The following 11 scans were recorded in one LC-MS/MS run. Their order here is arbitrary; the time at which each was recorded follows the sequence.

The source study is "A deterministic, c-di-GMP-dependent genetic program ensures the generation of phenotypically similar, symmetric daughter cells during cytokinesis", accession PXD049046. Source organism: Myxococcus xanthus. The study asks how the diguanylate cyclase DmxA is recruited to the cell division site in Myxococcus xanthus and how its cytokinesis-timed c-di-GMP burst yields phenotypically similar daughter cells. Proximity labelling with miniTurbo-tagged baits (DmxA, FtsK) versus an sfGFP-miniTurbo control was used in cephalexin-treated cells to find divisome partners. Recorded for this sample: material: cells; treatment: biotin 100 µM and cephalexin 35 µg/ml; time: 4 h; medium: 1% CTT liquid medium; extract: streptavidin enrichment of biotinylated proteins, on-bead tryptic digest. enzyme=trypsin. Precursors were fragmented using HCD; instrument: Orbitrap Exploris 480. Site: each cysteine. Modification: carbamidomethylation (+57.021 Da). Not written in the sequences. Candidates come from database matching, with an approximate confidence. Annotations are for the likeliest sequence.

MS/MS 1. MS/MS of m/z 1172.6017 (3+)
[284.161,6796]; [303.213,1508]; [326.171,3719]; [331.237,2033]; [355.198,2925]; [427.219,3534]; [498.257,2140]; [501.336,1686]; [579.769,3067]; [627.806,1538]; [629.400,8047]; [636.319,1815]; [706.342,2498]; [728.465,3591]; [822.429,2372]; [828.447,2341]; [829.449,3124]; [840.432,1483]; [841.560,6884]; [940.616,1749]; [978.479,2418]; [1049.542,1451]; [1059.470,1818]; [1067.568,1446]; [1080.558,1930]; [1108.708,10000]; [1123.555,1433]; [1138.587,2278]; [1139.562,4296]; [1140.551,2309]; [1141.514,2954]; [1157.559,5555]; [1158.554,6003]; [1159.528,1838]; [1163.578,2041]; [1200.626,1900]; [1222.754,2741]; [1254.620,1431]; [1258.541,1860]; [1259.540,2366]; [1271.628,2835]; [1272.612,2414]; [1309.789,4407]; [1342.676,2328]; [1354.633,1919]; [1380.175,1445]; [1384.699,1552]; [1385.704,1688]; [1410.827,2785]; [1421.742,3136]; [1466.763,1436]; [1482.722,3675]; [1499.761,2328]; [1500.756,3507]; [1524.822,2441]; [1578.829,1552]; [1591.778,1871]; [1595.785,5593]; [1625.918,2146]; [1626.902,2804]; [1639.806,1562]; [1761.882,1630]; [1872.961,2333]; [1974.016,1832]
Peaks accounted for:
331.237	y3
501.336	y5
629.400	y7
728.465	y8
841.560	y9
940.616	y10
1108.708	y12
1222.754	y13
1309.789	y14
1410.827	y15
1625.918	y17
1872.961	y19
1974.016	y20
1059.470	b10
1158.554	b11
579.769	b11^2+
1271.628	b12
636.319	b12^2+
1342.676	b13
822.429	b16^2+
1141.514	b11-NH3
627.806	b12-NH3^2+
706.342	b14-H2O^2+
Interpretation: QSYQMGHGAVVIASITSCTNTSNPAVLVGAGILAK (0.99)
Elution time: 38.6 minutes

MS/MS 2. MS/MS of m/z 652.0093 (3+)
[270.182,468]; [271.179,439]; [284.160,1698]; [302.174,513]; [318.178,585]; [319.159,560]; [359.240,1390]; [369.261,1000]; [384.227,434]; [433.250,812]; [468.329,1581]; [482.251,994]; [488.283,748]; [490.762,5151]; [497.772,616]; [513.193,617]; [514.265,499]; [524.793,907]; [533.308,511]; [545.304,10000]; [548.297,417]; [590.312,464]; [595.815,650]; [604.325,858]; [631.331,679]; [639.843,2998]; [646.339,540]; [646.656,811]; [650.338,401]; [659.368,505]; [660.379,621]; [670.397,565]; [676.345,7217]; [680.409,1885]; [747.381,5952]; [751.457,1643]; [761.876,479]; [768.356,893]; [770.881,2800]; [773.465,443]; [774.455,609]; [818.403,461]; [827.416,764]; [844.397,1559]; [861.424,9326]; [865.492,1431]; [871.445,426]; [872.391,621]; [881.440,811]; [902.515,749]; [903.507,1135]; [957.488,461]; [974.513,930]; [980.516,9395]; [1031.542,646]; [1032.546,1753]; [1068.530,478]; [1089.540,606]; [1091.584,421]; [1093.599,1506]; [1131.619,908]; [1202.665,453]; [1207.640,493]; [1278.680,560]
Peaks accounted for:
359.240	y3
488.283	y4
545.304	y5
676.345	y6
747.381	y7
861.424	y8
974.513	y9
1089.540	y10
369.261	b3
468.329	b4
680.409	b6
865.492	b8
433.250	b8^2+
980.516	b9
490.762	b9^2+
1093.599	b10
1207.640	b11
604.325	b11^2+
1278.680	b12
639.843	b12^2+
271.179	y2-NH3
844.397	y8-NH3
957.488	y9-NH3
482.251	b9-NH3^2+
595.815	b11-NH3^2+
631.331	b12-NH3^2+
646.339	precursor-NH3^3+
513.193	int(PDAND)
Interpretation: VLRVPDANDLNAMGEALR (0.99)
Elution time: 27.9 minutes

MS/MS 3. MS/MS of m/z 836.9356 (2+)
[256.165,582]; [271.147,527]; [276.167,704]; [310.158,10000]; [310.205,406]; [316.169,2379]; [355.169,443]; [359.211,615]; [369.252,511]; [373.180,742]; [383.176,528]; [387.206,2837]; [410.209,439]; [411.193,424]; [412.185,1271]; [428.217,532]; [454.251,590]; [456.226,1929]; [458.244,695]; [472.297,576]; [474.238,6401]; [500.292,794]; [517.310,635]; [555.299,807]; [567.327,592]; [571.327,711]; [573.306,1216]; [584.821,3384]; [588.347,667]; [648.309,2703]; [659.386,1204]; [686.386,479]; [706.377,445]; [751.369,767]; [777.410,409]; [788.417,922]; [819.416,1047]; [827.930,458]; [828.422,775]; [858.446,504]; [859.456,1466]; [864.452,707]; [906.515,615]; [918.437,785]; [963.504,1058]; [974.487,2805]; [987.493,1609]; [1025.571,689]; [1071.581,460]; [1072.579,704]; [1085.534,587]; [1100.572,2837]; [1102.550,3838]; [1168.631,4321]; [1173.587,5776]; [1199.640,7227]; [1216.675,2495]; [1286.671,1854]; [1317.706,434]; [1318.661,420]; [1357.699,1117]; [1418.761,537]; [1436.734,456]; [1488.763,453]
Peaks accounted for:
276.167	y2
517.310	y4
588.347	y5
659.386	y6
788.417	y7
859.456	y8
974.487	y9
1102.550	y10
1173.587	y11
1286.671	y12
1357.699	y13
1488.763	y14
316.169	b3
387.206	b4
500.292	b5
571.327	b6
1085.534	b11
359.211	a4
472.297	a5
827.930	precursor-H2O^2+
828.422	precursor-NH3^2+
256.165	int(ALA)
428.217	int(LAQD)
Interpretation: ALMALAQDAEAAQLTR (0.99)
Elution time: 27.3 minutes

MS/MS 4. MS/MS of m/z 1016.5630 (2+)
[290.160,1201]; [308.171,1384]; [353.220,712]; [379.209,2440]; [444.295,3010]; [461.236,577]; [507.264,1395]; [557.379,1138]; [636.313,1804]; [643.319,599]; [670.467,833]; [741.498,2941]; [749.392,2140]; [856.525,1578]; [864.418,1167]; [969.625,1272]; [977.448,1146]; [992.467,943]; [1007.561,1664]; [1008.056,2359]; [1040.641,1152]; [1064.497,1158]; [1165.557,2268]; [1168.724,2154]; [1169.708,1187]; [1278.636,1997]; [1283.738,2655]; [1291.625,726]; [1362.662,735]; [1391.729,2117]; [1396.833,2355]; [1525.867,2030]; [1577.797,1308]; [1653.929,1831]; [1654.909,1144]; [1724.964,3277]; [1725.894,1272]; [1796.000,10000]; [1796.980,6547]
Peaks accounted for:
444.295	y4
557.379	y5
670.467	y6
741.498	y7
856.525	y8
969.625	y9
1040.641	y10
1168.724	y11
1283.738	y12
1396.833	y13
1525.867	y14
1653.929	y15
1724.964	y16
1796.000	y17
308.171	b3
379.209	b4
507.264	b5
636.313	b6
749.392	b7
864.418	b8
992.467	b9
1291.625	b12
1362.662	b13
290.160	b3-H2O
1007.561	precursor-H2O^2+
1008.056	precursor-NH3^2+
Interpretation: HVAAQEIDQALDALIGLVR (0.99)
Likely also present: INTQWLLTSGTTEANAWK (2+, m/z 1017.52): b5 643.319, y11 1165.557, y12 1278.636, y13 1391.729, y14 1577.797
Elution time: 44.1 minutes

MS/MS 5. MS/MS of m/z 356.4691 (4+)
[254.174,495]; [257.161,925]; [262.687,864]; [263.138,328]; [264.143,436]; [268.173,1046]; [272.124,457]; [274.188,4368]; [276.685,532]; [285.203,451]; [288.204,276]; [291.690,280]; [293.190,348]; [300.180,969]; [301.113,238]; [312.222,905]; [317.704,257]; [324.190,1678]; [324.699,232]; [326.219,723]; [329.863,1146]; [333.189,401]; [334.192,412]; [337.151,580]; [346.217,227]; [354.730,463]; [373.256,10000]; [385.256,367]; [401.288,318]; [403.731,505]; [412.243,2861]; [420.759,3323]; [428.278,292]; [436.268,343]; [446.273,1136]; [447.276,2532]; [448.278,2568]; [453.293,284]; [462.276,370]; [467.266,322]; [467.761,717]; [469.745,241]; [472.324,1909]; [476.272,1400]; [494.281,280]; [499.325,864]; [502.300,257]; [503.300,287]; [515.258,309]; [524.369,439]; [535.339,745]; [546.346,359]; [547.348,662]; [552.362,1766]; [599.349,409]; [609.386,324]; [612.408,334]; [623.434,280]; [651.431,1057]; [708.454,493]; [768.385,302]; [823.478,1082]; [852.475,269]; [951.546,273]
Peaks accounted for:
274.188	y2
373.256	y3
472.324	y4
285.203	b2
453.293	b4
552.362	b5
276.685	b5^2+
651.431	b6
326.219	b6^2+
708.454	b7
354.730	b7^2+
823.478	b8
412.243	b8^2+
951.546	b9
476.272	b9^2+
257.161	y2-NH3
436.268	b4-NH3
535.339	b5-NH3
317.704	b6-NH3^2+
346.217	b7-NH3^2+
403.731	b8-NH3^2+
467.266	b9-H2O^2+
467.761	b9-NH3^2+
524.369	a5
623.434	a6
272.124	int(VGD)
301.113	int(GDQ)
Interpretation: KRPAVVGDQVVVR (0.99)
Elution time: 14.5 minutes

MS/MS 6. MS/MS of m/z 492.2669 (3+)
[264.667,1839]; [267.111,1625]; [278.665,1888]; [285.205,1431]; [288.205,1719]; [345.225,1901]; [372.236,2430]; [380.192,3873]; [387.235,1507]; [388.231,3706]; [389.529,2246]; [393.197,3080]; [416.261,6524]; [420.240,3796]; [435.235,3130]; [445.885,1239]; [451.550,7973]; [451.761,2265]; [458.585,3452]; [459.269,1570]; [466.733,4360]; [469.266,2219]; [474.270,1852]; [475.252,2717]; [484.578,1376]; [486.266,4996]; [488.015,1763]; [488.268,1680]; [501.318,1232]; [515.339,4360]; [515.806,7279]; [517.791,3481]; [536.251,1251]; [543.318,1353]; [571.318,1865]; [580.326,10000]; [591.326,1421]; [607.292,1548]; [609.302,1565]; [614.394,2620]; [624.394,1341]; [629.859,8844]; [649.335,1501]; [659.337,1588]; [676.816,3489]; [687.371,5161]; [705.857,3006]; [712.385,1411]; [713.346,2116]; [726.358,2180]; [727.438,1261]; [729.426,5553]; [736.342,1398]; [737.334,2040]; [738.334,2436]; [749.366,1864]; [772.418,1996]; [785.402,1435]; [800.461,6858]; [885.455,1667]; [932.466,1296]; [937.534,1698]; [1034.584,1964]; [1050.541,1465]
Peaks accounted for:
387.235	y6^2+
451.761	y7^2+
515.806	y8^2+
580.326	y9^2+
629.859	y10^2+
420.240	y10^3+
687.371	y11^2+
458.585	y11^3+
571.318	y9-H2O^2+
486.266	precursor-H2O^3+
Interpretation: TDVEKELTDLRR (0.99)
Likely also present: RKSPSGGDFPHADVVAVAR (4+, m/z 492.26): b2 285.205, y3 345.225, b3 372.236, y4 416.261, y6 614.394, y7 729.426, y8 800.461
Elution time: 18.8 minutes

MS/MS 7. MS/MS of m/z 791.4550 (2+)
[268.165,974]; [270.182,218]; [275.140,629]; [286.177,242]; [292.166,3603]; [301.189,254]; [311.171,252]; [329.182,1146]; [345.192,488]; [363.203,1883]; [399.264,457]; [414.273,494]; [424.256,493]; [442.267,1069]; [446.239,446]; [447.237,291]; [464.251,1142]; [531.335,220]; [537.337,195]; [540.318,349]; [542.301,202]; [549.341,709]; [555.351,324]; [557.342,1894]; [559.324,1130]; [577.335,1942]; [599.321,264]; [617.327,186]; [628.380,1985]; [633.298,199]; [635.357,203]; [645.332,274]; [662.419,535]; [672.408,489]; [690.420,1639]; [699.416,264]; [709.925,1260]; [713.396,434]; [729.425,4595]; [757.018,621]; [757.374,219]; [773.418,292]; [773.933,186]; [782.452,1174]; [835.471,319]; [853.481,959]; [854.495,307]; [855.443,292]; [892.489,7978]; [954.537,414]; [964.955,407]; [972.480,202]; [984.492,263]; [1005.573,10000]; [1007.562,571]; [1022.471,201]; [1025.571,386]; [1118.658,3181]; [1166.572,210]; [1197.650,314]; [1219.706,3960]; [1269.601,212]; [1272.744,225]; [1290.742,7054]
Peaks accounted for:
557.342	y5
628.380	y6
729.425	y7
892.489	y8
1005.573	y9
1118.658	y10
1219.706	y11
1290.742	y12
709.925	y13^2+
292.166	b2
363.203	b3
464.251	b4
577.335	b5
690.420	b6
853.481	b7
954.537	b8
1025.571	b9
540.318	y5-NH3
1272.744	y12-H2O
275.140	b2-NH3
345.192	b3-H2O
446.239	b4-H2O
559.324	b5-H2O
672.408	b6-H2O
835.471	b7-H2O
1007.562	b9-H2O
549.341	a5
782.452	precursor-H2O^2+
268.165	int(ATI-H2O)
286.177	int(ATI)
301.189	int(KAT)
414.273	int(KATI)
Interpretation: YKATILYTAPTAIR (0.99)
Elution time: 22.8 minutes

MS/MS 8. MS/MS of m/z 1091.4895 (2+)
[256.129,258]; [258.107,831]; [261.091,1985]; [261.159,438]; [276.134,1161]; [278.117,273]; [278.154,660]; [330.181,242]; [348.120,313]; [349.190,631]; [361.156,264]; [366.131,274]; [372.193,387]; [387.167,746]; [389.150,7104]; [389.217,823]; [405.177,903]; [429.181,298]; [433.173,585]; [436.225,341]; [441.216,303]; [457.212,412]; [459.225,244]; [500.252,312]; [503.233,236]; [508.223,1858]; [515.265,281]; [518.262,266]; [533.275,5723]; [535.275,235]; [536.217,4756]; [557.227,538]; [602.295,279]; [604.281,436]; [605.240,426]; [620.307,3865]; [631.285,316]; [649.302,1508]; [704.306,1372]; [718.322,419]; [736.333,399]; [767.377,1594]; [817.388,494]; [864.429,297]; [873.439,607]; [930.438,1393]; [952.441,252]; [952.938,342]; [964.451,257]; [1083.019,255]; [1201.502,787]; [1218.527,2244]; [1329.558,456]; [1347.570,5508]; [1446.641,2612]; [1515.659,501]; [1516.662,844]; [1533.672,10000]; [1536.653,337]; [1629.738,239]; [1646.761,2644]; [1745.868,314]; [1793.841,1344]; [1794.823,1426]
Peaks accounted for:
278.154	y2
349.190	y3
436.225	y4
533.275	y5
620.307	y6
767.377	y7
930.438	y8
1218.527	y10
1347.570	y11
1446.641	y12
1533.672	y13
1646.761	y14
261.091	b2
389.150	b3
536.217	b4
649.302	b5
736.333	b6
964.451	b8
515.265	y5-H2O
602.295	y6-H2O
1201.502	y10-NH3
1329.558	y11-H2O
1515.659	y13-H2O
1629.738	y14-NH3
952.441	y16-H2O^2+
952.938	y16-NH3^2+
631.285	b5-H2O
718.322	b6-H2O
817.388	b7-H2O
361.156	a3
508.223	a4
256.129	int(PSA)
258.107	int(EQ)
261.159	int(FI)
276.134	int(QF)
387.167	int(PSAM)
389.217	int(QFI)
405.177	int(EQF)
518.262	int(EQFI)
1516.662	y13-H2O 13C
Interpretation: MEQFISVEQCYFSPSAMK (0.99)
Elution time: 30.3 minutes

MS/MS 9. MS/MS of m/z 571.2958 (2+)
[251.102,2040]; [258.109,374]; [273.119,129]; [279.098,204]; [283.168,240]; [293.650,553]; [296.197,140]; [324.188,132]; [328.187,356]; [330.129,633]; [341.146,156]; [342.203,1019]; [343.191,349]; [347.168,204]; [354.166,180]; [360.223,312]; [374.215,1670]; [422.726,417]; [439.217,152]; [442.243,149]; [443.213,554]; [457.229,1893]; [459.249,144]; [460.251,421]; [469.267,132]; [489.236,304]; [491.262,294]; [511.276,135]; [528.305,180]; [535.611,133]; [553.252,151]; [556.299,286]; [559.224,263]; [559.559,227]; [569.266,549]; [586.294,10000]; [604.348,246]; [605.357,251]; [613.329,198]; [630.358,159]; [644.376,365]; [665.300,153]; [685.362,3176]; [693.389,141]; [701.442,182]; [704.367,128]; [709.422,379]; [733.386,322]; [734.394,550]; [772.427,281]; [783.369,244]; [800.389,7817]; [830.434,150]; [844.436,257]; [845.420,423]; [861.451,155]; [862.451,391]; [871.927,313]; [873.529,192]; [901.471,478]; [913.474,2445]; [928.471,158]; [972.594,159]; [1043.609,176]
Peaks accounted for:
374.215	y3
586.294	y5
293.650	y5^2+
685.362	y6
800.389	y7
913.474	y8
342.203	b3
457.229	b4
556.299	b5
569.266	y5-NH3
783.369	y7-NH3
324.188	b3-H2O
439.217	b4-H2O
528.305	a5
328.187	int(IDV)
341.146	int(PDQ)
Interpretation: DLIDVPDQAR (0.99)
Likely also present: DYQELMNVK (2+, m/z 570.27): b2 279.098, y3 360.223, y4 491.262, y5 604.348, y6 733.386, y7 861.451
Elution time: 19.7 minutes

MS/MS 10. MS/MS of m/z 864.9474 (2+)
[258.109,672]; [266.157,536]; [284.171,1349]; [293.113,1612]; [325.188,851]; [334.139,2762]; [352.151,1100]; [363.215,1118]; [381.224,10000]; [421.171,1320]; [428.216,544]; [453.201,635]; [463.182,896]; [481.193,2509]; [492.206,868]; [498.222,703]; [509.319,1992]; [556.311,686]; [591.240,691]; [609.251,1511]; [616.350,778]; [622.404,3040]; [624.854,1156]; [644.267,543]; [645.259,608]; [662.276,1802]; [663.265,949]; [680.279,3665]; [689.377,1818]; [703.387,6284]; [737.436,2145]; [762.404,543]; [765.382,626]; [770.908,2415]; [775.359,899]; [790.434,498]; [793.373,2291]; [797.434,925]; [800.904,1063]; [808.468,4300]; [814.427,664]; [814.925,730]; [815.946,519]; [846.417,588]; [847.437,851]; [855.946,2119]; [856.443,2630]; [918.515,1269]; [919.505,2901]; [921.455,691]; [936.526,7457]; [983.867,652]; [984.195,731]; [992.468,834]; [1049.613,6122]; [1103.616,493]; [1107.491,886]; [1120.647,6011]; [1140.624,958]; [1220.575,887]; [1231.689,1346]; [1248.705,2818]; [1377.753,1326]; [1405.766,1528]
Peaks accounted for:
284.171	y2
381.224	y3
509.319	y4
622.404	y5
737.436	y6
808.468	y7
936.526	y8
1049.613	y9
1120.647	y10
1248.705	y11
624.854	y11^2+
1377.753	y12
689.377	y12^2+
770.908	y13^2+
814.427	y14^2+
352.151	b3
481.193	b4
609.251	b5
793.373	b7
992.468	b9
1107.491	b10
1220.575	b11
363.215	y3-H2O
918.515	y8-H2O
919.505	y8-NH3
1103.616	y10-NH3
1231.689	y11-NH3
616.350	y11-NH3^2+
762.404	y13-NH3^2+
334.139	b3-H2O
463.182	b4-H2O
591.240	b5-H2O
662.276	b6-H2O
663.265	b6-NH3
775.359	b7-H2O
453.201	a4
765.382	a7
855.946	precursor-H2O^2+
856.443	precursor-NH3^2+
258.109	int(EQ)
293.113	int(YE)
421.171	int(YEQ)
428.216	int(IQAD)
492.206	int(YEQA)
814.925	y14^2+ 13C
Interpretation: TSYEQAIQADLKPHK (0.99)
Elution time: 19.7 minutes

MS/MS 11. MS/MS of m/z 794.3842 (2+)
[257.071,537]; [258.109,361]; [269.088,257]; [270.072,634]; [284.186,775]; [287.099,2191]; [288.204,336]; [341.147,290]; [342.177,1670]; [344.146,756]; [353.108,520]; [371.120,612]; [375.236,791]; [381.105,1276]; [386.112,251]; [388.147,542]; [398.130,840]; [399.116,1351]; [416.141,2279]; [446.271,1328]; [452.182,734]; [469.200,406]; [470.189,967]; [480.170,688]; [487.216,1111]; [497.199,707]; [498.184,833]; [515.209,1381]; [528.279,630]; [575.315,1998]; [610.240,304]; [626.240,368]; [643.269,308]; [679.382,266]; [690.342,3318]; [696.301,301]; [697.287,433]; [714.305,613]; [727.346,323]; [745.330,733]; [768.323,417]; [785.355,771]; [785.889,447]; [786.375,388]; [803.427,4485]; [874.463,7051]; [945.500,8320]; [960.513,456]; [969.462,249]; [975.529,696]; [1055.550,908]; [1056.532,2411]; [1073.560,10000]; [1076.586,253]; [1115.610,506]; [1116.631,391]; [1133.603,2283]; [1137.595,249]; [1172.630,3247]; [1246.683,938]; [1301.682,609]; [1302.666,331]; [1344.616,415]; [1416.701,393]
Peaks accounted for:
288.204	y2
375.236	y3
446.271	y4
575.315	y5
690.342	y6
803.427	y7
874.463	y8
945.500	y9
1073.560	y10
1172.630	y11
1301.682	y12
1416.701	y13
287.099	b3
416.141	b4
515.209	b5
643.269	b6
714.305	b7
1055.550	y10-H2O
1056.532	y10-NH3
528.279	y10-H2O^2+
269.088	b3-H2O
270.072	b3-NH3
398.130	b4-H2O
399.116	b4-NH3
497.199	b5-H2O
498.184	b5-NH3
626.240	b6-NH3
696.301	b7-H2O
768.323	b8-NH3
388.147	a4
487.216	a5
344.146	int(DEV)
Interpretation: GNDEVQAALDEASLR (0.98)
Elution time: 23.7 minutes